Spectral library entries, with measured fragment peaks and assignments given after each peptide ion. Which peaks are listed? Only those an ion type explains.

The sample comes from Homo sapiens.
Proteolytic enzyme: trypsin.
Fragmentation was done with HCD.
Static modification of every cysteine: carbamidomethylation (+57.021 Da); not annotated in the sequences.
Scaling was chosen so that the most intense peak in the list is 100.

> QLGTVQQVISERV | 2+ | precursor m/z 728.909
101.071  42 = a1
102.055  63 = imm E
214.155  100 = a2
224.139  33 = b2-H2O
225.123  15 = b2-NH3
242.150  32 = b2
274.187  23 = y2
382.208  11 = b4-H2O
383.191  33 = b4-NH3
482.261  13 = b5-NH3
490.261  60 = y4
603.345  67 = y5
702.413  43 = y6
719.900  15 = prec-H2O²⁺
830.469  59 = y7
941.506  16 = y8-NH3
958.532  83 = y8
1057.601  40 = y9
1158.645  11 = y10
1215.665  85 = y11
Probability correct: 99%